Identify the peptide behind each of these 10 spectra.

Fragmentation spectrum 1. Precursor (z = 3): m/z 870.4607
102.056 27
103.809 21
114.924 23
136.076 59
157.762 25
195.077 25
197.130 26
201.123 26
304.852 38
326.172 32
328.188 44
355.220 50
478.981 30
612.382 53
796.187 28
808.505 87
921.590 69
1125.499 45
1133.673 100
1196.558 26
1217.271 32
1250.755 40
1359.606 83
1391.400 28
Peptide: RLSLAAPVLETVYANLQMYEAEK, very likely
Modifications: none | Precursor error: +1.2 ppm | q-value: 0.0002 | Protein's organism: Bacillus subtilis | Stretches of unproven order: R1-A6, E10-V12, A14-K23
Assignments: [(102.056, "imm E"), (136.076, "imm Y"), (197.130, "internal-PV"), (201.123, "internal-LS"), (355.220, "b7++"), (612.382, "b6"), (808.505, "b8"), (921.590, "b9"), (1133.673, "b11-H2O"), (1196.558, "y10"), (1250.755, "b12"), (1359.606, "y11")]

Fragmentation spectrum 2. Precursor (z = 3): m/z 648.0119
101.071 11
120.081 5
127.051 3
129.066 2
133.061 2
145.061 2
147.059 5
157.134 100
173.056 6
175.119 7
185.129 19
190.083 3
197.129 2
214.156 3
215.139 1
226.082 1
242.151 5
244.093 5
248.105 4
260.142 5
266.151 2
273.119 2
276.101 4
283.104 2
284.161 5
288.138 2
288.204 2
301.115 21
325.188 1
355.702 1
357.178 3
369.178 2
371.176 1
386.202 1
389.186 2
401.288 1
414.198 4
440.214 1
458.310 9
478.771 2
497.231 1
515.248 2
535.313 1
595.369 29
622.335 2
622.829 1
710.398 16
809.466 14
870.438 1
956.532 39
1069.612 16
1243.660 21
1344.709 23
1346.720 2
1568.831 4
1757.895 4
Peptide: AIGDQLTC[+71.0371]IFVDHGLLR, very likely
Protein's organism: Bacillus subtilis
Assignments: [(101.071, "imm Q"), (120.081, "imm F"), (145.061, "internal-GD-CO"), (157.134, "a2"), (173.056, "internal-GD"), (175.119, "y1"), (185.129, "b2"), (197.129, "internal-LT-H2O"), (214.156, "a3"), (215.139, "internal-LT"), (242.151, "b3"), (244.093, "internal-DQ"), (248.105, "internal-TC[+71.0371]-CO"), (260.142, "internal-C[+71.0371]I-CO"), (276.101, "internal-TC[+71.0371]"), (288.138, "internal-C[+71.0371]I"), (288.204, "y2"), (301.115, "internal-GDQ"), (355.702, "y6++"), (357.178, "b4"), (371.176, "internal-LTC[+71.0371]-H2O"), (389.186, "internal-LTC[+71.0371]"), (401.288, "y3"), (414.198, "internal-IGDQ"), (458.310, "y4"), (478.771, "y8++"), (535.313, "y9++"), (595.369, "y5"), (622.335, "y10++"), (710.398, "y6"), (809.466, "y7"), (956.532, "y8"), (1069.612, "y9"), (1243.660, "y10"), (1344.709, "y11"), (1568.831, "y13-NH3"), (1757.895, "y15")]

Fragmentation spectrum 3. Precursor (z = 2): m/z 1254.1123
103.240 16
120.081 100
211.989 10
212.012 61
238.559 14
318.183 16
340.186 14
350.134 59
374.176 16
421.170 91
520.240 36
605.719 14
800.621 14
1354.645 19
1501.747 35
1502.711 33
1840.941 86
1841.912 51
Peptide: SDFAVFPEIFTTQLMSFLEER, very likely
Modifications: none | Precursor error: +0.4 ppm | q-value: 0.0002 | Protein's organism: Bacillus subtilis | Stretches of unproven order: S1-F3, P7-I9, T11-R21
Assignments: [(120.081, "imm F"), (318.183, "internal-FAV"), (340.186, "internal-PEI"), (350.134, "b3"), (421.170, "b4"), (520.240, "b5"), (1354.645, "y11"), (1501.747, "y12"), (1840.941, "y15")]

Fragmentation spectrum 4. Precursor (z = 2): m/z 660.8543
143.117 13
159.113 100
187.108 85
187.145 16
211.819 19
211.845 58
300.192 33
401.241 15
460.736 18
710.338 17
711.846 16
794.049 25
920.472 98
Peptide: SVLTPLSQSSSSK, very likely
Modifications: none | Precursor error: +0.6 ppm | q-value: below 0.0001 | Protein's organism: Bacillus subtilis | Stretches of unproven order: S1-V2, P5-L6, S7-K13
Assignments: [(159.113, "a2"), (187.108, "b2"), (300.192, "b3"), (401.241, "b4"), (460.736, "y9++"), (710.338, "y7"), (920.472, "y9")]

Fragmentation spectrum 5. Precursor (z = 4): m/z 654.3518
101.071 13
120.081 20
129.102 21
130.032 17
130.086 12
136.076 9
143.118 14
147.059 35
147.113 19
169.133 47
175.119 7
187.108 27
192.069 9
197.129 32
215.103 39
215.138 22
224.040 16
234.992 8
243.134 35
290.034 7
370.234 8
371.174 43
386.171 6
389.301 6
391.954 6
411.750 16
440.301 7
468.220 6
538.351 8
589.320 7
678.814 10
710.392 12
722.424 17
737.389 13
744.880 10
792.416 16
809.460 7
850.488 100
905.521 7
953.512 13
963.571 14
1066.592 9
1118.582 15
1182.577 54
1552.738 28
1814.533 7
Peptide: IGIRPGQQIVPVC[+71.0371]PFTTM[+15.9949]ANEKK, very likely
Protein's organism: Bacillus subtilis
Assignments: [(101.071, "imm Q"), (120.081, "imm F"), (129.102, "y1-H2O"), (130.086, "y1-NH3"), (143.118, "a2"), (147.113, "y1"), (371.174, "internal-PVC[+71.0371]"), (440.301, "b4"), (589.320, "y5"), (678.814, "y11++"), (722.424, "b7"), (850.488, "b8"), (963.571, "b9"), (1118.582, "y10-CH4SO"), (1182.577, "y10"), (1552.738, "y13")]

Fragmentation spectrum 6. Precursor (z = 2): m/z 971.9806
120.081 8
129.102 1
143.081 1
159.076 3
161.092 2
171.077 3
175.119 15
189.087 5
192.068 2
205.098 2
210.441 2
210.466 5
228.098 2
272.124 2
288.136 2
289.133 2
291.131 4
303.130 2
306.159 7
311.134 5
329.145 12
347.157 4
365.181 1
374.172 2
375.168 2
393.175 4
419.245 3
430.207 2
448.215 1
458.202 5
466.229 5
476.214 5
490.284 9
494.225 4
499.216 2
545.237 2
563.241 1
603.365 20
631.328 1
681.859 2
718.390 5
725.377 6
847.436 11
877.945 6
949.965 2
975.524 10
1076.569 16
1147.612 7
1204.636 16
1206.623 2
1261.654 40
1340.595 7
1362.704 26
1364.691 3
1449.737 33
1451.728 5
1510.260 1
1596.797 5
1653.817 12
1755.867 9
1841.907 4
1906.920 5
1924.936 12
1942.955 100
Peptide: TSTGFSTGGATKEDIALMR, near certain
Modifications: none | Precursor error: +0.0 ppm | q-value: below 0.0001 | Protein's organism: Bacillus subtilis | Stretches of unproven order: none
Assignments: [(120.081, "imm F"), (159.076, "internal-TG"), (161.092, "a2"), (171.077, "b2-H2O"), (175.119, "y1"), (189.087, "b2"), (205.098, "internal-GF"), (272.124, "b3-H2O"), (289.133, "y2-NH3"), (303.130, "internal-STGG"), (306.159, "y2"), (329.145, "b4-H2O"), (347.157, "b4"), (393.175, "internal-STGF"), (419.245, "y3"), (466.229, "a5"), (476.214, "b5-H2O"), (490.284, "y4"), (494.225, "b5"), (563.241, "b6-H2O"), (603.365, "y5"), (631.328, "y12++"), (681.859, "y13++"), (718.390, "y6"), (725.377, "y14++"), (847.436, "y7"), (877.945, "y17++"), (975.524, "y8"), (1076.569, "y9"), (1147.612, "y10"), (1204.636, "y11"), (1261.654, "y12"), (1340.595, "b14"), (1362.704, "y13"), (1449.737, "y14"), (1596.797, "y15"), (1653.817, "y16"), (1841.907, "y18"), (1942.955, "p")]

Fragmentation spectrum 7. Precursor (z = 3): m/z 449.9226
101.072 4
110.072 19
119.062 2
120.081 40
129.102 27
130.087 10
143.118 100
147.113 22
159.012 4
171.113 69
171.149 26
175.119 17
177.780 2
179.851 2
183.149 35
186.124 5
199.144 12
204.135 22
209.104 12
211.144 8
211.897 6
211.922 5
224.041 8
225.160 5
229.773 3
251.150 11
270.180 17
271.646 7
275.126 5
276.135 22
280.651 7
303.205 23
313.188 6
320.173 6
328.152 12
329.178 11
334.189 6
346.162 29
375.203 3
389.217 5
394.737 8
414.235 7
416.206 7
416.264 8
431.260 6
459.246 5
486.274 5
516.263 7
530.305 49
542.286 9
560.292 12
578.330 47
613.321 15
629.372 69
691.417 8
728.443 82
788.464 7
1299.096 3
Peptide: AHHLTPIFQVGK, near certain
Modifications: none | Precursor error: +0.0 ppm | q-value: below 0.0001 | Protein's organism: Bacillus subtilis | Stretches of unproven order: A1-H2
Assignments: [(101.072, "imm Q"), (110.072, "imm H"), (120.081, "imm F"), (129.102, "y1-H2O"), (130.087, "y1-NH3"), (147.113, "y1"), (186.124, "y2-H2O"), (204.135, "y2"), (209.104, "b2"), (271.646, "b5-H2O++"), (280.651, "b5++"), (303.205, "y3"), (320.173, "b6-H2O++"), (328.152, "b3-H2O"), (329.178, "b6++"), (346.162, "b3"), (375.203, "internal-FQV"), (389.217, "internal-IFQ"), (394.737, "y7++"), (414.235, "y4-NH3"), (431.260, "y4"), (459.246, "b4"), (486.274, "internal-PIFQ"), (542.286, "b5-H2O"), (560.292, "b5"), (578.330, "y5"), (691.417, "y6"), (788.464, "y7")]

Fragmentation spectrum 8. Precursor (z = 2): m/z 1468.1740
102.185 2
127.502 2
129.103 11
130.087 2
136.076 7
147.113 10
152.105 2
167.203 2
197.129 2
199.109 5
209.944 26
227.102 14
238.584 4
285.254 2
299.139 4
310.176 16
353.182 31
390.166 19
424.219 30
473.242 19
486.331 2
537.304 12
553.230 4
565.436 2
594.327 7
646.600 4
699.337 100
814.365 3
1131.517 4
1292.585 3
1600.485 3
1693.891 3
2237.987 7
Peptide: (-17.03)-QIQALGFSYDWDREINTTDPEYYK, very likely
Modifications: cyclisation to pyroglutamate on the N-terminus | Precursor error: -0.5 ppm | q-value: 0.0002 | Protein's organism: Bacillus subtilis | Stretches of unproven order: Q1-Q3, F7-W11, D12-T18, P20-E21
Assignments: [(129.103, "y1-H2O"), (130.087, "y1-NH3"), (136.076, "imm Y"), (147.113, "y1"), (197.129, "a2"), (199.109, "internal-PE-CO"), (227.102, "internal-PE"), (310.176, "y2"), (353.182, "b3"), (390.166, "internal-PEY"), (424.219, "b4"), (473.242, "y3"), (537.304, "b5"), (553.230, "internal-PEYY"), (594.327, "b6"), (699.337, "y5"), (814.365, "y6"), (1292.585, "b11")]

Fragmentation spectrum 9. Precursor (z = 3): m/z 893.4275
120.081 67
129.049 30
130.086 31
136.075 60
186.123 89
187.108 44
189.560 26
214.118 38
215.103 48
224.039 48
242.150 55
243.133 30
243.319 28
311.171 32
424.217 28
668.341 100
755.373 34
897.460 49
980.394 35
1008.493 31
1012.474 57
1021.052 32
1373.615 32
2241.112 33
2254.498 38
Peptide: LQAGTVWVNC[+71.0371]YNVFDAASPFGGYK, very likely
Protein's organism: Bacillus subtilis
Assignments: [(120.081, "imm F"), (130.086, "y1-NH3"), (136.075, "imm Y"), (186.123, "internal-VN-CO"), (214.118, "internal-VN"), (242.150, "b2"), (424.217, "y4"), (668.341, "y6"), (755.373, "y7"), (1012.474, "y10")]

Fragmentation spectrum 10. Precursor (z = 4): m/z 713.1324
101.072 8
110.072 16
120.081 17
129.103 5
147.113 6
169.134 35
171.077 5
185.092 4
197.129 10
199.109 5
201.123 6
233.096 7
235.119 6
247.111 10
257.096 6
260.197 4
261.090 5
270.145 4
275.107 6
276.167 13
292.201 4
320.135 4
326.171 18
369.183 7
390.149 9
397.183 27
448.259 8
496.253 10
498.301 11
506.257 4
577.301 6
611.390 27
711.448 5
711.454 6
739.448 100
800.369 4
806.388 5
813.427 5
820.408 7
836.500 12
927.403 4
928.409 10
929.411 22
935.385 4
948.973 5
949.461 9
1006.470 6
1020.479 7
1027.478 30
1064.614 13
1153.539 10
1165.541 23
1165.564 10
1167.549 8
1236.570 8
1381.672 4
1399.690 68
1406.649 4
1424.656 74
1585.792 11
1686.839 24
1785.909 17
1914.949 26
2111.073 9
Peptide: VREIIQPVEVTSVPHSHQHVEGMIK, near certain
Modifications: none | Precursor error: -0.5 ppm | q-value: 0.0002 | Protein's organism: Bacillus subtilis | Stretches of unproven order: V1-I4, S12-V13, P14-Q18, H19-V20, G22-M23
Assignments: [(101.072, "imm Q"), (110.072, "imm H"), (120.081, "b2-NH3++"), (129.103, "y1-H2O"), (147.113, "y1"), (169.134, "internal-PV-CO"), (197.129, "internal-PV"), (201.123, "internal-VT"), (235.119, "internal-PH"), (260.197, "y2"), (326.171, "internal-PVE"), (448.259, "y4"), (498.301, "b4"), (577.301, "y5"), (611.390, "b5"), (711.454, "a6"), (739.448, "b6"), (813.427, "y7"), (836.500, "b7"), (948.973, "y17-H2O++"), (949.461, "y17-NH3++"), (1064.614, "b9"), (1381.672, "y12-H2O"), (1399.690, "y12"), (1585.792, "y14"), (1686.839, "y15"), (1785.909, "y16"), (1914.949, "y17"), (2111.073, "y19")]

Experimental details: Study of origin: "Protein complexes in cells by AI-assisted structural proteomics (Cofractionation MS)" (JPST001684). Sampled organism(s): Bacillus subtilis subsp. subtilis str. 168. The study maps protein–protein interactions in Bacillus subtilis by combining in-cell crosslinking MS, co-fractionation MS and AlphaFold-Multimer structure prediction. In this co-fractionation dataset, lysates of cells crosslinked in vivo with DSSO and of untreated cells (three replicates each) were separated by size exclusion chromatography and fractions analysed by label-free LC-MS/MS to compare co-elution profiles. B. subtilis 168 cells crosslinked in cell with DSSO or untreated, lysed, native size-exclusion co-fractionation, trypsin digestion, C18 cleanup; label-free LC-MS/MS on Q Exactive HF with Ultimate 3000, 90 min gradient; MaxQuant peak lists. Protein digestion was performed with trypsin.